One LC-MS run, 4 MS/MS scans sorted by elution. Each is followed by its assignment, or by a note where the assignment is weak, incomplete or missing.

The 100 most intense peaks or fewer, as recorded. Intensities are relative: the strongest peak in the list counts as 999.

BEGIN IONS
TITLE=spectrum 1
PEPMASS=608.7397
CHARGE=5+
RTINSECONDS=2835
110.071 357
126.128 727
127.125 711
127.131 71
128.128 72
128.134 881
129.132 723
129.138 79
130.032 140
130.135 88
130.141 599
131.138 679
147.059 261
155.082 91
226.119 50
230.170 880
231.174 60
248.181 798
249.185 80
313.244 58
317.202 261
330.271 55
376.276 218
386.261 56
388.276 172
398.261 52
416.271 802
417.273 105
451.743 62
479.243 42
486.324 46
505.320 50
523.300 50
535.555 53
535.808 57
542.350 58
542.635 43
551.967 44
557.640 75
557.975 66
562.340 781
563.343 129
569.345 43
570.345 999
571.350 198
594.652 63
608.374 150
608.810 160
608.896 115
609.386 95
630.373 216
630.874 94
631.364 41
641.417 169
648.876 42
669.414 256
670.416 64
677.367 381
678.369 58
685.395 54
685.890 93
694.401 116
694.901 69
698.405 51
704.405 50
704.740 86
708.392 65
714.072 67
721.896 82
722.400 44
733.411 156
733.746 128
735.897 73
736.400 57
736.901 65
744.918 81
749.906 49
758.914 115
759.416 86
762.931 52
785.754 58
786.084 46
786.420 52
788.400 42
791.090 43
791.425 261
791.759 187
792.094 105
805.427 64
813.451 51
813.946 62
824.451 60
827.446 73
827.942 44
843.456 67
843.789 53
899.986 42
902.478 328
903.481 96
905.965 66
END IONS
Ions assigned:
- 376.276: y1
- 805.427: y4
- 902.478: y5
- 451.743: y5²⁺
- 317.202: b1
- 630.373: b7²⁺
- 788.400: y4-NH3
- 708.392: b8-H2O²⁺
- 110.071: Imm-H
- 230.170: tag ion
- 126.128: reporter ion
- 127.125: reporter ion
- 127.131: reporter ion
- 128.128: reporter ion
- 128.134: reporter ion
- 129.132: reporter ion
- 129.138: reporter ion
- 130.135: reporter ion
- 130.141: reporter ion
- 131.138: reporter ion
- 231.174: tag ion isotope
- 630.874: b7²⁺ isotope
- 903.481: y5 isotope
Potential peptides:
1. [+229.1629]-SQ[+0.9840]VK[+229.1629]EEVC[+71.0371]M[+15.9949]SLK[+229.1629]PEYHK[+229.1629]	very weak
2. [+229.1629]-SQVK[+229.1629]EEVC[+71.0371]M[+15.9949]SLK[+229.1629]PEYHK[+229.1629] with an M+1 precursor	very weak
Deamidation and a 13C precursor both add about 1 Da.

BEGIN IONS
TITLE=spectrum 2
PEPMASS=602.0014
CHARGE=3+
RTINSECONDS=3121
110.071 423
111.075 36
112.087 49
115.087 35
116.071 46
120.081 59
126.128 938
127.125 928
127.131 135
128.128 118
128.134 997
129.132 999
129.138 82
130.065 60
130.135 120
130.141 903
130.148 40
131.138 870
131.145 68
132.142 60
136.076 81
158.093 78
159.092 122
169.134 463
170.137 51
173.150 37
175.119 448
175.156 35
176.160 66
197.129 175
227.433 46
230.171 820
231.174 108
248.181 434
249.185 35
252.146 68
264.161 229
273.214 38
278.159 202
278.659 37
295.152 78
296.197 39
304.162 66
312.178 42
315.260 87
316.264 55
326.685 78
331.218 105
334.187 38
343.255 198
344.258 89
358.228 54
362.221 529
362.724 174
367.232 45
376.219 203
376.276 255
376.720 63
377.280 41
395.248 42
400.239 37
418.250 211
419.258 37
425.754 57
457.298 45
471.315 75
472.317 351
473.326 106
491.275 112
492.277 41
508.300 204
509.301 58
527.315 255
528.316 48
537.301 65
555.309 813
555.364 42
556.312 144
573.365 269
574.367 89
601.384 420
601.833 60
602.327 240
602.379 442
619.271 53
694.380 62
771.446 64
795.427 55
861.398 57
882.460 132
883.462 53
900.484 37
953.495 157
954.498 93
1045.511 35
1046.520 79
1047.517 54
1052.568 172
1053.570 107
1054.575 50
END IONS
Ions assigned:
- 175.119: y1
- 312.178: y2
- 508.300: y4
- 694.380: y5
- 795.427: y6
- 882.460: y7
- 953.495: y8
- 1052.568: y9
- 331.218: b1
- 418.250: b2
- 555.309: b3
- 278.159: b3²⁺
- 326.685: b4²⁺
- 376.219: b5²⁺
- 425.754: b6²⁺
- 158.093: y1-NH3
- 295.152: y2-NH3
- 491.275: y4-NH3
- 400.239: b2-H2O
- 537.301: b3-H2O
- 527.315: a3
- 169.134: PV-CO internal
- 197.129: PV internal
- 296.197: PVV internal
- 334.187: HPV internal
- 367.232: PVVA internal
- 110.071: Imm-H
- 112.087: Imm-R-NH3
- 159.092: Imm-W
- 230.171: tag ion
- 126.128: reporter ion
- 127.125: reporter ion
- 127.131: reporter ion
- 128.128: reporter ion
- 128.134: reporter ion
- 129.132: reporter ion
- 129.138: reporter ion
- 130.135: reporter ion
- 130.141: reporter ion
- 130.148: reporter ion
- 131.138: reporter ion
- 131.145: reporter ion
- 111.075: Imm-H isotope
- 132.142: reporter ion isotope
- 170.137: PV-CO internal isotope
- 231.174: tag ion isotope
- 278.659: b3²⁺ isotope
- 376.720: b5²⁺ isotope
- 492.277: y4-NH3 isotope
- 509.301: y4 isotope
- 528.316: a3 isotope
- 556.312: b3 isotope
- 883.462: y7 isotope
- 954.498: y8 isotope
- 1053.570: y9 isotope
- 1054.575: y9 2nd isotope
Potential peptides:
1. [+229.1629]-TSHPVVASTWPVHR with an M+1 precursor	very strong

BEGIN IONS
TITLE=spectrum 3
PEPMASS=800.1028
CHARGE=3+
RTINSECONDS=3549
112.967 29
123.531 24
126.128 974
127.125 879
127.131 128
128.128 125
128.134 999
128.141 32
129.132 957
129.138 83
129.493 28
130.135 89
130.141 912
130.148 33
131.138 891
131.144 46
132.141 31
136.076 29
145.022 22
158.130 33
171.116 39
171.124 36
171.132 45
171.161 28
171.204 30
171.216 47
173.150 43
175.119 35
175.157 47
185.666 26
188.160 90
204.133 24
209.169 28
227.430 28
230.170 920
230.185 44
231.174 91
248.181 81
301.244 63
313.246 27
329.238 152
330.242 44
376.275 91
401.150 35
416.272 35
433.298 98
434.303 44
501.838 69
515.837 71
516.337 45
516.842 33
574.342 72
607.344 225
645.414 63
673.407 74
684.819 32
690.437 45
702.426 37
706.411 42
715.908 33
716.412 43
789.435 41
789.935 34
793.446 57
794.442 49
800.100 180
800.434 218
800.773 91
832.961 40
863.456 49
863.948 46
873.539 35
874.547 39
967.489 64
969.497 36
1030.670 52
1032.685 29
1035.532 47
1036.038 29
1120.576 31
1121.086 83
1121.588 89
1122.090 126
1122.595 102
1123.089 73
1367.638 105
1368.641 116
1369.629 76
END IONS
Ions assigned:
- 376.275: y1
- 433.298: y2
- 607.344: y3
- 706.411: y4
- 793.446: y5
- 967.489: y6
- 1367.638: y9
- 329.238: b1
- 416.272: b2
- 574.342: b4
- 673.407: b5
- 1030.670: b6
- 515.837: b6²⁺
- 715.908: b9²⁺
- 301.244: a1
- 645.414: a5
- 401.150: PC[+71.0371]E internal
- 230.170: tag ion
- 126.128: reporter ion
- 127.125: reporter ion
- 127.131: reporter ion
- 128.128: reporter ion
- 128.134: reporter ion
- 128.141: reporter ion
- 129.132: reporter ion
- 129.138: reporter ion
- 130.135: reporter ion
- 130.141: reporter ion
- 130.148: reporter ion
- 131.138: reporter ion
- 131.144: reporter ion
- 132.141: reporter ion isotope
- 231.174: tag ion isotope
- 330.242: b1 isotope
- 434.303: y2 isotope
- 516.337: b6²⁺ isotope
- 516.842: b6²⁺ 2nd isotope
- 716.412: b9²⁺ isotope
- 1368.641: y9 isotope
Potential peptides:
1. [+229.1629]-VSTGVK[+229.1629]PC[+71.0371]EC[+71.0371]SVC[+71.0371]GK[+229.1629] with an M+1 precursor	strong

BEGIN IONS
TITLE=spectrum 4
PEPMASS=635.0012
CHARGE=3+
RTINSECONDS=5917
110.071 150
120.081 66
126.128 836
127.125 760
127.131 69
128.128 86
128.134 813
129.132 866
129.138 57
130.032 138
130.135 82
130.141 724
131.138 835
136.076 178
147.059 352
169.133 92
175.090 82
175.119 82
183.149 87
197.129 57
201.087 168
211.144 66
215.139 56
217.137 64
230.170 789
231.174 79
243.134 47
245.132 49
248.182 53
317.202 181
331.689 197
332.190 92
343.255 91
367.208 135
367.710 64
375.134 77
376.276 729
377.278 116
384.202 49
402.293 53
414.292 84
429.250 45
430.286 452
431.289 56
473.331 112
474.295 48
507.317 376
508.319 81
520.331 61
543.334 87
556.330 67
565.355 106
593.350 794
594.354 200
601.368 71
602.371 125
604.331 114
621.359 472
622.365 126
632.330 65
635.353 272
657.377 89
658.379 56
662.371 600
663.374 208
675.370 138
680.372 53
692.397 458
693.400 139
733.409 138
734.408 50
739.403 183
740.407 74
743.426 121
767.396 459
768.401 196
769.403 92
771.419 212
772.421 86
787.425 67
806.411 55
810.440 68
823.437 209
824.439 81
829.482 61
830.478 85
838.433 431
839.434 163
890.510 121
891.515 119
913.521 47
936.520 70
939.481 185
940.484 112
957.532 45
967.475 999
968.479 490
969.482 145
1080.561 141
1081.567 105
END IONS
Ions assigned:
- 376.276: y1
- 507.317: y2
- 621.359: y3
- 692.397: y4
- 823.437: y5
- 936.520: y6
- 317.202: b1
- 430.286: b2
- 593.350: b3
- 767.396: b4
- 838.433: b5
- 967.475: b6
- 1080.561: b7
- 604.331: y3-NH3
- 675.370: y4-NH3
- 806.411: y5-NH3
- 402.293: a2
- 565.355: a3
- 739.403: a4
- 810.440: a5
- 939.481: a6
- 201.087: AE internal
- 215.139: EL-CO internal
- 217.137: LM-CO internal
- 243.134: EL internal
- 245.132: LM internal
- 375.134: C[+71.0371]AE internal
- 136.076: Imm-Y
- 230.170: tag ion
- 126.128: reporter ion
- 127.125: reporter ion
- 127.131: reporter ion
- 128.128: reporter ion
- 128.134: reporter ion
- 129.132: reporter ion
- 129.138: reporter ion
- 130.135: reporter ion
- 130.141: reporter ion
- 131.138: reporter ion
- 231.174: tag ion isotope
- 377.278: y1 isotope
- 431.289: b2 isotope
- 508.319: y2 isotope
- 594.354: b3 isotope
- 622.365: y3 isotope
- 693.400: y4 isotope
- 740.407: a4 isotope
- 768.401: b4 isotope
- 769.403: b4 2nd isotope
- 824.439: y5 isotope
- 839.434: b5 isotope
- 940.484: a6 isotope
- 968.479: b6 isotope
- 969.482: b6 2nd isotope
- 1081.567: b7 isotope
Potential peptides:
1. [+229.1629]-SLYC[+71.0371]AELMANMK[+229.1629]	strong

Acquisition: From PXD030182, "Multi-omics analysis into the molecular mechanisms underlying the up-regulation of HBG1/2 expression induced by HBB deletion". This one is from Homo sapiens. FASP trypsin digestion, 6-plex TMT labelling, HPLC peptide fractionation, TiO2 phosphopeptide enrichment; nano-LC (EASY-nLC 1000) C18 gradient with formic acid/acetonitrile, Orbitrap Exploris 480, DDA top-15 HCD. Sample details: strain: HUDEP2; material: cells; mixed conditions: wild type and HBB knockout. The digestion used trypsin. Fragmentation | HCD.